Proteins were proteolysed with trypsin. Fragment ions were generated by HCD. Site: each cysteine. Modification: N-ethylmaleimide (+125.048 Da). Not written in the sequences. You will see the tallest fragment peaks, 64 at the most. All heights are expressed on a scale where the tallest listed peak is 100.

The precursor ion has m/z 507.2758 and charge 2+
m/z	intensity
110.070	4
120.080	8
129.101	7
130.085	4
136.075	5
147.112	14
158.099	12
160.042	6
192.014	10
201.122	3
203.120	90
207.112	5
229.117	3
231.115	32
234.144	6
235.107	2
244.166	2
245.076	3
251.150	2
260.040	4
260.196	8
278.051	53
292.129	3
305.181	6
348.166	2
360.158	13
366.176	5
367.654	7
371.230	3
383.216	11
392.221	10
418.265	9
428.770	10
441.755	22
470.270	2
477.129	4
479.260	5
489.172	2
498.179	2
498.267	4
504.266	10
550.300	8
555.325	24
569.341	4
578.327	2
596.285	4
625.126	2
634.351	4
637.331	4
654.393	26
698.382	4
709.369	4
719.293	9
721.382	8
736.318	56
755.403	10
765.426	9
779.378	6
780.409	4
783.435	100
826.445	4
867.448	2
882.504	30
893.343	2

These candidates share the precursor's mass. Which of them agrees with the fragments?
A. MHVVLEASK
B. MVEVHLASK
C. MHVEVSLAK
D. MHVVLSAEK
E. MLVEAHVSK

B, namely MVEVHLASK.

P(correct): 99%
Labelled peaks: 783.435 y(7), 203.120 a(2), 231.115 b(2), 882.504 y(8), 654.393 y(6), 555.325 y(5), 441.755 y(8)^2, 147.112 y(1), 360.158 b(3), 383.216 y(7)-18^2, 392.221 y(7)^2, 418.265 y(4), 765.426 y(7)-18, 129.101 y(1)-18, 305.181 y(3), 234.144 y(2), 366.176 EVH internal, 479.260 EVHL internal, 130.085 y(1)-17, 780.409 b(7), 498.267 parent-18^2, 110.070 immonium H, 709.369 b(6), 596.285 b(5), 229.117 VE internal, 201.122 y(4)-17^2, 251.150 HL internal, 348.166 EVH-18 internal